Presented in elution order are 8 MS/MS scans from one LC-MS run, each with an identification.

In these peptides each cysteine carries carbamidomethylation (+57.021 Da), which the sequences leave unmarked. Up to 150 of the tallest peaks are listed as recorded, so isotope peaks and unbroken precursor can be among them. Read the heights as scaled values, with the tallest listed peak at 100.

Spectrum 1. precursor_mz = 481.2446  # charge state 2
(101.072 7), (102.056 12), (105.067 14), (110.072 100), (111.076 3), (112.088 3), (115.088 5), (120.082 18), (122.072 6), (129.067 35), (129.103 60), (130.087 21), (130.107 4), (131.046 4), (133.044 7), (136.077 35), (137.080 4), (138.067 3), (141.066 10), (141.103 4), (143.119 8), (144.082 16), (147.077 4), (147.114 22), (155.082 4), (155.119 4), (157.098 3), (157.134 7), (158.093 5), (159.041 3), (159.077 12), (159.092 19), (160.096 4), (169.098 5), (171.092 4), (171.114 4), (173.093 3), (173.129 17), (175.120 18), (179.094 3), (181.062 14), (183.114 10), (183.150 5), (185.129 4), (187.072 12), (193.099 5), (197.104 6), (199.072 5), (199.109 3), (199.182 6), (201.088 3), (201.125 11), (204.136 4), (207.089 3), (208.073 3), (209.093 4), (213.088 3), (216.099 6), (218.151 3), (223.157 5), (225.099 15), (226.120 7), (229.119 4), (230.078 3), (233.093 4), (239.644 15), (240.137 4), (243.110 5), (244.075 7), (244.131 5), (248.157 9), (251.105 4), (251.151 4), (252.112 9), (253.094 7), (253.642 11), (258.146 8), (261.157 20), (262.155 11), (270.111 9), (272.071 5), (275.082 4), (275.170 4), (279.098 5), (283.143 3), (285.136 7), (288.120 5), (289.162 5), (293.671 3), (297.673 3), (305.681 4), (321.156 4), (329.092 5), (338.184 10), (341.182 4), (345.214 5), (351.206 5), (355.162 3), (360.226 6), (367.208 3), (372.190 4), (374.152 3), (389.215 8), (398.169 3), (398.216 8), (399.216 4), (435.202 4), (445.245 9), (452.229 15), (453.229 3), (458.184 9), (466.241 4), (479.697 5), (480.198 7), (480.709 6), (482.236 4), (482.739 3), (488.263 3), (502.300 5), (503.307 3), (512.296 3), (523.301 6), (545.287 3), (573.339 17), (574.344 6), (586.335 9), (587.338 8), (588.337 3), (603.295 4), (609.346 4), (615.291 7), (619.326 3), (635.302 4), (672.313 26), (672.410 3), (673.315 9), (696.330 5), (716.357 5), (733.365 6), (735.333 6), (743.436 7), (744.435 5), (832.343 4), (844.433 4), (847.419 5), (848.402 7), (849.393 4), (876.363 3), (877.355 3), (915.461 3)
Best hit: LDNCVVNK (0.90)
Peak identities: 129.103 [y(1)-H2O], 130.087 [y(1)-NH3], 130.107 [y(1)-H2O+i], 133.044 [imm C(cam)], 147.114 [y(1)], 201.125 [a(2)], 229.119 [b(2)], 244.131 [y(2)-NH3], 261.157 [y(2)], 360.226 [y(3)], 619.326 [y(5)], 733.365 [y(6)], 848.402 [y(7)]
Likely also present: ADTVAINQK (2+, m/z 480.26): 187.072 [b(2)], 275.170 [y(2)], 288.120 [b(3)], 389.215 [y(3)], 502.300 [y(4)], 573.339 [y(5)], 672.410 [y(6)]

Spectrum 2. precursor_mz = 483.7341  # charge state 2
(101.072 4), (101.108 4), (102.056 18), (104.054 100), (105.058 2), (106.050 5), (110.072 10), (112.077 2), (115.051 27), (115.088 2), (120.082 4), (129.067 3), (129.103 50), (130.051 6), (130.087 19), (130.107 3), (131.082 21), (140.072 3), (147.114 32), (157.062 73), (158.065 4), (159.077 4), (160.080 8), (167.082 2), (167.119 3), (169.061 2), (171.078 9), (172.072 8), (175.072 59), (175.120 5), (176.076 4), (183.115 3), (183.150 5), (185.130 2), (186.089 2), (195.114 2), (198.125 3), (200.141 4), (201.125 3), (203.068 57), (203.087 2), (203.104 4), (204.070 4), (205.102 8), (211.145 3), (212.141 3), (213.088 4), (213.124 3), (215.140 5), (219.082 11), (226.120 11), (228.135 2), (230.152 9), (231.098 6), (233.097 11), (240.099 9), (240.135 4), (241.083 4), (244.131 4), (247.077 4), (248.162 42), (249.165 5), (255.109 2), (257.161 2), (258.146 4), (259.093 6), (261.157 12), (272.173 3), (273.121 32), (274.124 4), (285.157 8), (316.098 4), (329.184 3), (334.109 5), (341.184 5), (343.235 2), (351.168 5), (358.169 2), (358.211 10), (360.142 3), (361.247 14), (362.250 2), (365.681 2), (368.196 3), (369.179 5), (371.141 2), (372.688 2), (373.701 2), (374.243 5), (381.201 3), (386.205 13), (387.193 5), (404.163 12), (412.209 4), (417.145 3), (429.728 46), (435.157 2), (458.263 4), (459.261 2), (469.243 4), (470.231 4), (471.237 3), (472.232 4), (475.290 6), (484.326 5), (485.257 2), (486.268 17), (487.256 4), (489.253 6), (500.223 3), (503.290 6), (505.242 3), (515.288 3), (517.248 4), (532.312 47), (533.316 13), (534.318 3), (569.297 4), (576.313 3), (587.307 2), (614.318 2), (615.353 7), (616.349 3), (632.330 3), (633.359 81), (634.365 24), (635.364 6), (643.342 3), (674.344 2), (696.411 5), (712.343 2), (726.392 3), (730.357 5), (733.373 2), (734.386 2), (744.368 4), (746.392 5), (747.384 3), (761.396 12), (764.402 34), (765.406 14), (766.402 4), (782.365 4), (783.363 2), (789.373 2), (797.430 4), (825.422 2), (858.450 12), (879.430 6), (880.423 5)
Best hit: SDMTGNITK (0.99)
Peak identities: 101.108 [imm K], 104.054 [imm M], 105.058 [imm M+i], 129.103 [y(1)-H2O], 130.087 [y(1)-NH3], 130.107 [y(1)-H2O+i], 131.082 [int(TG-CO)], 147.114 [y(1)], 159.077 [int(TG)], 172.072 [int(GN)], 175.072 [a(2)], 176.076 [a(2)+i], 200.141 [int(NI-CO)], 203.068 [b(2)], 204.070 [b(2)+i], 205.102 [int(MT-CO)], 215.140 [int(IT)], 219.082 [int(DM-CO)], 228.135 [int(NI)], 230.152 [y(2)-H2O], 233.097 [int(MT)], 247.077 [int(DM)], 248.162 [y(2)], 249.165 [y(2)+i], 255.109 [int(TGN-H2O)], 258.146 [y(5)-NH3²⁺], 273.121 [int(TGN)], 274.124 [int(TGN)+i], 285.157 [int(GNI)], 316.098 [b(3)-H2O], 329.184 [int(NIT)], 334.109 [b(3)], 343.235 [y(3)-H2O], 361.247 [y(3)], 362.250 [y(3)+i], 373.701 [y(7)-H2O²⁺], 386.205 [int(TGNI)], 404.163 [int(MTGN)], 417.145 [b(4)-H2O], 435.157 [b(4)], 458.263 [y(4)-NH3], 475.290 [y(4)], 515.288 [y(5)-NH3], 532.312 [y(5)], 533.316 [y(5)+i], 534.318 [y(5)+2i], 615.353 [y(6)-H2O], 633.359 [y(6)], 634.365 [y(6)+i], 635.364 [y(6)+2i], 746.392 [y(7)-H2O], 764.402 [y(7)], 765.406 [y(7)+i], 766.402 [y(7)+2i], 879.430 [y(8)]

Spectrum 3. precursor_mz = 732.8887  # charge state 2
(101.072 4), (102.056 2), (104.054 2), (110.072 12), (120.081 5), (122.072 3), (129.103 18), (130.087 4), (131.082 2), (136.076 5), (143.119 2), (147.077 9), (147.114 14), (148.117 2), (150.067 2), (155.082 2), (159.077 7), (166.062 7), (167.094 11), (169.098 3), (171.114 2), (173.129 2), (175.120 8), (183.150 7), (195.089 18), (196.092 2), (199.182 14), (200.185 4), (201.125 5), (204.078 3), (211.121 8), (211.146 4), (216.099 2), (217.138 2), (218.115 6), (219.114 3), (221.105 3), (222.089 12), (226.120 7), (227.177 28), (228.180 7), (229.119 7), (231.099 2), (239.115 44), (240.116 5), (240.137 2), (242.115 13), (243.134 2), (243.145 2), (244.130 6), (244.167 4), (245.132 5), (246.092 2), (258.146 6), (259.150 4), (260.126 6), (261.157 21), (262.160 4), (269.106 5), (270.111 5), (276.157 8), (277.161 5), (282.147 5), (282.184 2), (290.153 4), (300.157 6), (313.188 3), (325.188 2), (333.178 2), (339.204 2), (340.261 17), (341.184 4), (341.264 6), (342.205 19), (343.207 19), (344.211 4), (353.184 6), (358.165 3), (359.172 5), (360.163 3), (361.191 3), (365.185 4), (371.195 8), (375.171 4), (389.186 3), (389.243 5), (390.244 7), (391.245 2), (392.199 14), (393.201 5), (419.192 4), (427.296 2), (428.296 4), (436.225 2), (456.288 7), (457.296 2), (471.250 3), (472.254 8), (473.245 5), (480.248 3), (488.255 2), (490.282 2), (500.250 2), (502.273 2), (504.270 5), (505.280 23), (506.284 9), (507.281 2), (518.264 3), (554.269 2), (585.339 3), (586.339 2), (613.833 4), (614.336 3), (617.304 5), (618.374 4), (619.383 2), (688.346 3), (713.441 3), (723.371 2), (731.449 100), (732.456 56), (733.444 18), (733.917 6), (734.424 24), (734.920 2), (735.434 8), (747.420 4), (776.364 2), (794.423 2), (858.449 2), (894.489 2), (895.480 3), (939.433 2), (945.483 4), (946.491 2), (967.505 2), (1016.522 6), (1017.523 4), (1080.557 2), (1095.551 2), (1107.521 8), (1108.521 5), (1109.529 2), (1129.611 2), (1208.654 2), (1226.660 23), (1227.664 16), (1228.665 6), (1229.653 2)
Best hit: THPLASGLAHFGEK (0.99)
Peak identities: 102.056 [imm E], 110.072 [imm H], 120.081 [imm F], 129.103 [y(1)-H2O], 130.087 [y(1)-NH3], 147.114 [y(1)], 148.117 [y(1)+i], 211.121 [a(2)], 216.099 [int(ASG)], 221.105 [b(2)-H2O], 239.115 [b(2)], 240.116 [b(2)+i], 258.146 [y(2)-H2O], 276.157 [y(2)], 282.184 [int(PLA)], 333.178 [y(3)], 473.245 [y(9)²⁺], 480.248 [y(4)], 500.250 [y(10)-NH3²⁺], 613.833 [y(12)²⁺], 614.336 [y(12)²⁺+i], 617.304 [y(5)], 688.346 [y(6)], 858.449 [y(8)], 945.483 [y(9)], 946.491 [y(9)+i], 1016.522 [y(10)], 1017.523 [y(10)+i], 1129.611 [y(11)], 1208.654 [y(12)-H2O], 1226.660 [y(12)], 1227.664 [y(12)+i], 1228.665 [y(12)+2i]
Likely also present: SATVPAYAAECTPK (2+, m/z 733.36): 159.077 [b(2)], 244.167 [y(2)], 260.126 [b(3)], 776.364 [y(7)], 939.433 [y(8)], 1107.521 [y(10)]

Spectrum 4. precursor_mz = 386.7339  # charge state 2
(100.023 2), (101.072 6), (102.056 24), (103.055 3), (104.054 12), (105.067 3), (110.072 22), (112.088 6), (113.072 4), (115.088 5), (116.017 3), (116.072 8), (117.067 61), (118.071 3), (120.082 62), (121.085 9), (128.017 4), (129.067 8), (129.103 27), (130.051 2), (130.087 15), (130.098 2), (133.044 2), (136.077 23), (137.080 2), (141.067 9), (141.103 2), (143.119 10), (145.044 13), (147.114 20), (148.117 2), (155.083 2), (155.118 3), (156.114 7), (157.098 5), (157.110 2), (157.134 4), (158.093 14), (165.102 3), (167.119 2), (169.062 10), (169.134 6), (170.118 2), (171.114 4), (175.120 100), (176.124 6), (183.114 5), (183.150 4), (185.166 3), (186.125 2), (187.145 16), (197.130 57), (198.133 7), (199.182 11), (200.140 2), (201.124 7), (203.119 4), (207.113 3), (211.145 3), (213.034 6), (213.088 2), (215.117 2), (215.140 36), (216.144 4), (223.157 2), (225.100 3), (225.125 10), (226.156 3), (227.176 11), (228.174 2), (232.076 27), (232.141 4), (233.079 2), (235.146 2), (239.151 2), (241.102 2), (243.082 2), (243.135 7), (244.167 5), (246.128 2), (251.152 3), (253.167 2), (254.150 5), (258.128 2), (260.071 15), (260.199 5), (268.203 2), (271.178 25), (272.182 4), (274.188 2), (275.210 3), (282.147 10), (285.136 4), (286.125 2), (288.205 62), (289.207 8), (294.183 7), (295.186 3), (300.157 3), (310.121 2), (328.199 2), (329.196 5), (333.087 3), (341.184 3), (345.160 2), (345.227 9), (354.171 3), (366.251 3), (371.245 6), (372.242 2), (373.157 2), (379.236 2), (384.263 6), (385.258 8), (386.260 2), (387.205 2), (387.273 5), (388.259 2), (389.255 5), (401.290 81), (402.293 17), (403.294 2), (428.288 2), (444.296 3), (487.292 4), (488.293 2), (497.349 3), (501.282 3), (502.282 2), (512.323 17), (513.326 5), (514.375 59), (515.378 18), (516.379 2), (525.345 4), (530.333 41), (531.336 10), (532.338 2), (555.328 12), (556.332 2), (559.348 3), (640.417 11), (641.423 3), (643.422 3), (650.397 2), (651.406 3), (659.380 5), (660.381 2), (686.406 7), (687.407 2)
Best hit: EIGNVIK (0.90)
Peak identities: 102.056 [a(1)], 129.103 [y(1)-H2O], 130.087 [y(1)-NH3], 147.114 [y(1)], 148.117 [y(1)+i], 215.140 [a(2)], 216.144 [a(2)+i], 225.125 [b(2)-H2O], 243.135 [b(2)], 260.199 [y(2)], 282.147 [b(3)-H2O], 300.157 [b(3)], 530.333 [y(5)], 531.336 [y(5)+i], 532.338 [y(5)+2i], 643.422 [y(6)]

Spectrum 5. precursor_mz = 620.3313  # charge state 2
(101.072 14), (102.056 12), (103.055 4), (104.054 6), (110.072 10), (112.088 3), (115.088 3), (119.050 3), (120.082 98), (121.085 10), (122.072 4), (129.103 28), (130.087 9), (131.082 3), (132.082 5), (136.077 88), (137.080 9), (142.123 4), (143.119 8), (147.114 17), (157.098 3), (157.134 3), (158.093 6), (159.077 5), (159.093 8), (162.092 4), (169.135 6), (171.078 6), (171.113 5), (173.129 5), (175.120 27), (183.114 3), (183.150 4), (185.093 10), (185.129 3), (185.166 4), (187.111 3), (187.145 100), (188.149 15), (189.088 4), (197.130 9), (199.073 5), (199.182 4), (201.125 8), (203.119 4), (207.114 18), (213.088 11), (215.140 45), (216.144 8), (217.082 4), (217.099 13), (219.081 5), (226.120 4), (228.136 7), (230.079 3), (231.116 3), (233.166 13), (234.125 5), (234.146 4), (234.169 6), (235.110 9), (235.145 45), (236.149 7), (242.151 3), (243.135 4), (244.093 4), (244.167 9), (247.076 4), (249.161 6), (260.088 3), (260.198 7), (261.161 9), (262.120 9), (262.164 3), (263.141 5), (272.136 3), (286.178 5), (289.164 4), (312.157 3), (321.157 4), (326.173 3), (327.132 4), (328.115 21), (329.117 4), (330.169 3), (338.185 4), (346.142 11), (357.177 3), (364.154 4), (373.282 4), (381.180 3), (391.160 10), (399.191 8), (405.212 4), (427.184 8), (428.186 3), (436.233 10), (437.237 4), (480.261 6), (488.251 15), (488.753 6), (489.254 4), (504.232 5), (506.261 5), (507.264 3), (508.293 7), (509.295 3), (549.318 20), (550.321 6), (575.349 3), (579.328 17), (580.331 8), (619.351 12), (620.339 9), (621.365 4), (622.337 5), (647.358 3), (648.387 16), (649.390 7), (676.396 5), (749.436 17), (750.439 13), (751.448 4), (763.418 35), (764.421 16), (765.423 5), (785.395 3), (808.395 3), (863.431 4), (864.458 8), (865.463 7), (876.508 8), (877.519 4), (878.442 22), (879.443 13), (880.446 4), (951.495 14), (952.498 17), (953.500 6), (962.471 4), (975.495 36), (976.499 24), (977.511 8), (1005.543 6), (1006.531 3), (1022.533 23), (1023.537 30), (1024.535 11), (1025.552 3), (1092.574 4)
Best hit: FSELSTSDILK (0.99)
Peak identities: 102.056 [imm E], 120.082 [imm F], 121.085 [imm F+i], 129.103 [y(1)-H2O], 130.087 [y(1)-NH3], 147.114 [y(1)], 207.114 [a(2)], 217.099 [b(2)-H2O], 235.110 [b(2)], 260.198 [y(2)], 312.157 [int(SEL-H2O)], 330.169 [int(SEL)], 346.142 [b(3)-H2O], 364.154 [b(3)], 373.282 [y(3)], 575.349 [y(5)], 676.396 [y(6)], 763.418 [y(7)], 764.421 [y(7)+i], 765.423 [y(7)+2i], 876.508 [y(8)], 877.519 [y(8)+i], 1005.543 [y(9)], 1092.574 [y(10)]
Likely also present: TLASDGIAGLYR (2+, m/z 618.83): 175.120 [y(1)], 215.140 [b(2)], 286.178 [b(3)], 338.185 [y(2)], 508.293 [y(4)], 579.328 [y(5)], 749.436 [y(7)], 864.458 [y(8)], 951.495 [y(9)], 1022.533 [y(10)]

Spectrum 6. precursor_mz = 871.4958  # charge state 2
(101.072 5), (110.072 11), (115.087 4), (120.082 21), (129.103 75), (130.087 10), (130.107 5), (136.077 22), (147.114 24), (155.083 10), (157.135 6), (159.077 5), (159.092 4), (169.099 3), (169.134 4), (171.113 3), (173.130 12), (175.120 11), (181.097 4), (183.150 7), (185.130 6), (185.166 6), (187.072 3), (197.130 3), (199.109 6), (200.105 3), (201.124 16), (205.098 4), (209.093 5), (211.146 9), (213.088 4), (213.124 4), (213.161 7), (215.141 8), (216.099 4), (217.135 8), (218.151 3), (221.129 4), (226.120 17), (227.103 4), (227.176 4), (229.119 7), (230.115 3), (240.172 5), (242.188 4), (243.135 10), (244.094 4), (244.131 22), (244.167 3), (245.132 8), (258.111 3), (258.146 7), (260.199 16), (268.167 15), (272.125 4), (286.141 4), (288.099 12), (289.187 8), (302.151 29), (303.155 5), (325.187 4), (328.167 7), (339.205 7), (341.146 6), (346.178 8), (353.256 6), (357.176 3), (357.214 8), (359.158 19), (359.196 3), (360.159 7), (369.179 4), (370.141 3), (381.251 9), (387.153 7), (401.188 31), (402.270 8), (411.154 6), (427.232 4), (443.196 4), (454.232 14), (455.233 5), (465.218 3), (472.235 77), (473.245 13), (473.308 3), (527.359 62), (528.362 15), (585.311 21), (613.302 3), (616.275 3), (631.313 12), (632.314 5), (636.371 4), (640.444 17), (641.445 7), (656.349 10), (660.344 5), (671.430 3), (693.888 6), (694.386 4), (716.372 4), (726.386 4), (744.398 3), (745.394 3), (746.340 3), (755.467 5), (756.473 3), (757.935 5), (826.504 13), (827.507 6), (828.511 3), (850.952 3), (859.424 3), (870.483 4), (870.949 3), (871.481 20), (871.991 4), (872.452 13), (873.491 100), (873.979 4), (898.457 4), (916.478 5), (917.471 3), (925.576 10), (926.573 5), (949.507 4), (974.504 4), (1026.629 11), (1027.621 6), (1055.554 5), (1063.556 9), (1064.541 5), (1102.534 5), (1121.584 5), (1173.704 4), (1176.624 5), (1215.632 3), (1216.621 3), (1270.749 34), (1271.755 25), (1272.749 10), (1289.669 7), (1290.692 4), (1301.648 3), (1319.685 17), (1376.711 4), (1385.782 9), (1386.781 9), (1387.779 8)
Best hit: IDKDPFTVADIPGIIK (0.99)
Peak identities: 120.082 [imm F], 129.103 [y(1)-H2O], 130.087 [y(1)-NH3], 130.107 [y(1)-H2O+i], 147.114 [y(1)], 201.124 [a(2)], 229.119 [b(2)], 242.188 [y(2)-H2O], 260.199 [y(2)], 268.167 [int(IPG)], 286.141 [int(VAD)], 328.167 [int(PFT-H2O)], 339.205 [b(3)-H2O], 346.178 [int(PFT)], 357.214 [b(3)], 359.158 [int(DKD)], 360.159 [int(DPF)], 381.251 [int(IPGI)], 454.232 [b(4)-H2O], 455.233 [b(4)-H2O+i], 472.235 [b(4)], 527.359 [y(5)], 528.362 [y(5)+i], 631.313 [int(PFTVAD)], 632.314 [int(PFTVAD)+i], 640.444 [y(6)], 641.445 [y(6)+i], 716.372 [b(6)], 755.467 [y(7)], 756.473 [y(7)+i], 826.504 [y(8)], 827.507 [y(8)+i], 828.511 [y(8)+2i], 898.457 [b(8)-H2O], 916.478 [b(8)], 925.576 [y(9)], 926.573 [y(9)+i], 1026.629 [y(10)], 1102.534 [b(10)], 1173.704 [y(11)], 1215.632 [b(11)], 1270.749 [y(12)], 1271.755 [y(12)+i], 1272.749 [y(12)+2i], 1385.782 [y(13)], 1386.781 [y(13)+i], 1387.779 [y(13)+2i]

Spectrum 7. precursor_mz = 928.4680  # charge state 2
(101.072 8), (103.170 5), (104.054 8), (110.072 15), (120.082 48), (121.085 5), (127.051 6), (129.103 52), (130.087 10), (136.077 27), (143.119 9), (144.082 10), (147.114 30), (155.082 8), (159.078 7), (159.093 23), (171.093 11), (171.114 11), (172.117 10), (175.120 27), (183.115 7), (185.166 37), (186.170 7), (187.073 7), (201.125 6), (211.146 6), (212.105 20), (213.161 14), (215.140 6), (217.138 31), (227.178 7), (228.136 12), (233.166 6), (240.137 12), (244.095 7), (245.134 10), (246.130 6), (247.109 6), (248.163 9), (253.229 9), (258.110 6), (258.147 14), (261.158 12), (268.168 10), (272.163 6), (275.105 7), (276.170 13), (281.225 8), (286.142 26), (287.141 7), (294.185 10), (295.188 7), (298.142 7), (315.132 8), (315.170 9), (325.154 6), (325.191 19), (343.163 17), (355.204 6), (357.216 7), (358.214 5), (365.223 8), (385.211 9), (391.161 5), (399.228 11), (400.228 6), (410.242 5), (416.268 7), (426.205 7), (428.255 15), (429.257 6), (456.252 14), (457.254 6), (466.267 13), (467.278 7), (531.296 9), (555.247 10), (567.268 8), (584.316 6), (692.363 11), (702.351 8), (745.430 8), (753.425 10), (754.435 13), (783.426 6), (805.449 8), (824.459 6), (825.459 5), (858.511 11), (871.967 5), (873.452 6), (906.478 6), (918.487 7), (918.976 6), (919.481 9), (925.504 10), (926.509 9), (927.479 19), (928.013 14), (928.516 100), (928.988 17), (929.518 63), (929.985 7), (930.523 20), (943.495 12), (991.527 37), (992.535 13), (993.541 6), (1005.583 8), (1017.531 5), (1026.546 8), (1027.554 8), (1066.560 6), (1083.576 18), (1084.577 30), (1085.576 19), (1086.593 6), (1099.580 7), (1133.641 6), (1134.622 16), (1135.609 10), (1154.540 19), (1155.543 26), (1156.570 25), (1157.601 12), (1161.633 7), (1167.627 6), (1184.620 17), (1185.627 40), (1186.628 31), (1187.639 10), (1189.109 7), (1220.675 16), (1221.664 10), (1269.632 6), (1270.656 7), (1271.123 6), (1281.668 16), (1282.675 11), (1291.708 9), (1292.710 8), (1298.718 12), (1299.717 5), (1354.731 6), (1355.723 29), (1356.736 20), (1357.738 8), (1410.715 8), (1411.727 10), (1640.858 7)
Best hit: SSFNEASQFLTIDQIR (0.90)
Peak identities: 101.072 [imm Q], 120.082 [imm F], 121.085 [imm F+i], 175.120 [y(1)], 416.268 [y(3)], 531.296 [y(4)], 745.430 [y(6)], 858.511 [y(7)], 919.481 [prec-H2O²⁺], 1005.583 [y(8)], 1133.641 [y(9)], 1220.675 [y(10)], 1291.708 [y(11)], 1292.710 [y(11)+i]

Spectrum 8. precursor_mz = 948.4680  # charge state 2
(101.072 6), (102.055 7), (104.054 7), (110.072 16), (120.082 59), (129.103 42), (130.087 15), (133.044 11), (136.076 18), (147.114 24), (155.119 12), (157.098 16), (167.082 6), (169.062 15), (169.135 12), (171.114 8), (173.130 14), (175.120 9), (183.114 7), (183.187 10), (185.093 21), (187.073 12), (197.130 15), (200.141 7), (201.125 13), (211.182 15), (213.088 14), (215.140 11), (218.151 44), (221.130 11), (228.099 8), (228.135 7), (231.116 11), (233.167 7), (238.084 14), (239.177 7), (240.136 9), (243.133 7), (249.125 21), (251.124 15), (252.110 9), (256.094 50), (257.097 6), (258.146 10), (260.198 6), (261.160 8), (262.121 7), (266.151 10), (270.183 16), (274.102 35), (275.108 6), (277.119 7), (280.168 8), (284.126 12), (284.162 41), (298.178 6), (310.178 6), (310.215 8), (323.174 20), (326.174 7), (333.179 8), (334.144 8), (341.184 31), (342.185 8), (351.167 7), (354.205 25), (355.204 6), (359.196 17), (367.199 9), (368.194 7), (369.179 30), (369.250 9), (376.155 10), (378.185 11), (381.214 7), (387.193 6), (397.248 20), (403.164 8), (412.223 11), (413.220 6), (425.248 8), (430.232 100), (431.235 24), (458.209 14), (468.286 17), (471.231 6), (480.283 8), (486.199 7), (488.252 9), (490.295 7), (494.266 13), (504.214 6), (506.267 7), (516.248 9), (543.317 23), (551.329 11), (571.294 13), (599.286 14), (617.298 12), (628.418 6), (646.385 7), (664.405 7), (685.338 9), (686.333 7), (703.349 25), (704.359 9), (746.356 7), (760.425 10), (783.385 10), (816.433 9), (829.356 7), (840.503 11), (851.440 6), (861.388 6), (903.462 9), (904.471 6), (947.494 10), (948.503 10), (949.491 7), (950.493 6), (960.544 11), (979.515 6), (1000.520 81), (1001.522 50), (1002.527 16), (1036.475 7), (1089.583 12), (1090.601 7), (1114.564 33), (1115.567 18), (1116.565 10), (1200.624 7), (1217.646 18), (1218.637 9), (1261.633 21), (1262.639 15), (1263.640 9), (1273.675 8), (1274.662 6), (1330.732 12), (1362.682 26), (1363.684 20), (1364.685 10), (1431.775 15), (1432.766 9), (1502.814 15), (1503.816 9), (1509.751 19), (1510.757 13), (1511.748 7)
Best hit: EGSIFTFNPSLCLPDAK (0.99)
Peak identities: 102.055 [a(1)], 120.082 [imm F], 129.103 [y(1)-H2O], 130.087 [y(1)-NH3], 133.044 [imm C(cam)], 147.114 [y(1)], 157.098 [int(PS-CO)], 167.082 [int(PS-H2O)], 169.062 [b(2)-H2O], 185.093 [int(PS)], 187.073 [b(2)], 200.141 [y(2)-H2O], 201.125 [y(2)-NH3], 213.088 [int(PD)], 218.151 [y(2)], 221.130 [int(FT-CO)], 231.116 [int(FT-H2O)], 233.167 [int(IF-CO)], 240.136 [int(GSI-H2O)], 249.125 [int(FT)], 256.094 [b(3)-H2O], 257.097 [b(3)-H2O+i], 258.146 [int(GSI)], 261.160 [int(IF)], 262.121 [int(FN)], 274.102 [b(3)], 275.108 [b(3)+i], 280.168 [int(PSL-H2O)], 284.126 [int(PDA)], 298.178 [int(PSL)], 326.174 [int(LPD)], 333.179 [y(3)], 359.196 [a(4)], 369.179 [b(4)-H2O], 387.193 [b(4)], 412.223 [y(4)-H2O], 430.232 [y(4)], 431.235 [y(4)+i], 458.209 [int(PSLC)], 516.248 [b(5)-H2O], 543.317 [y(5)], 571.294 [int(PSLCL)], 617.298 [b(6)-H2O], 685.338 [y(6)-H2O], 703.349 [y(6)], 704.359 [y(6)+i], 816.433 [y(7)], 903.462 [y(8)], 904.471 [y(8)+i], 1000.520 [y(9)], 1001.522 [y(9)+i], 1002.527 [y(9)+2i], 1114.564 [y(10)], 1115.567 [y(10)+i], 1116.565 [y(10)+2i], 1261.633 [y(11)], 1262.639 [y(11)+i], 1263.640 [y(11)+2i], 1362.682 [y(12)], 1363.684 [y(12)+i], 1364.685 [y(12)+2i], 1509.751 [y(13)], 1510.757 [y(13)+i], 1511.748 [y(13)+2i]

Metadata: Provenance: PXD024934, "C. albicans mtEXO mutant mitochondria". In terms of species, the sample is from Candida albicans. Proteolysis: trypsin. Measured on LTQ Orbitrap Elite (HCD).